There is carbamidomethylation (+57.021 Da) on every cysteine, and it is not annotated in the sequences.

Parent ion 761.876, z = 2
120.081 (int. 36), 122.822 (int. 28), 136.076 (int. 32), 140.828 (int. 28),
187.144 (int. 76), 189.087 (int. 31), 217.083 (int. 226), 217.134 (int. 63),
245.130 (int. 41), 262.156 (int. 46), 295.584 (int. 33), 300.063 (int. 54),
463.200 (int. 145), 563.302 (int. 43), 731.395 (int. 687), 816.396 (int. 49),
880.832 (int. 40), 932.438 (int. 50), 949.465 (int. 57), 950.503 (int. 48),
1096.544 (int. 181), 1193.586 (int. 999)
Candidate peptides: {"TDLPFW(+31.99)PALTSDK": "fairly high"}
PTMs: dioxidation on W6
Molecular formula: C70H103N15O23
Explained intensity: 86%
Cleavages seen: 6 of 12
Precursor neutral mass: 1521.737 Da
Identified fragments:
| m/z | ion |
|---|---|
| 120.081 | imm. F |
| 189.087 | a2 |
| 217.083 | b2 |
| 217.134 | int(PF-CO) |
| 245.130 | int(PF) |
| 463.200 | int(PFW(+31.99)) |
| 563.302 | y5 |
| 731.395 | y7 |
| 932.438 | y8-NH3 |
| 949.465 | y8 |
| 1096.544 | y9 |
| 1193.586 | y10 |

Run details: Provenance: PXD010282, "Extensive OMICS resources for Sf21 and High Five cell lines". Species listed for the study: Spodoptera frugiperda and Trichoplusia ni. Recorded for this sample: strain: High Five; material: cells; extract: tryptic peptides, high pH reversed-phase prefractionated; method: MaxQuant Andromeda peak list, HCD FTMS. Enzyme: trypsin. Fragment peaks have been charge-reduced to 1+ wherever their charge could be determined.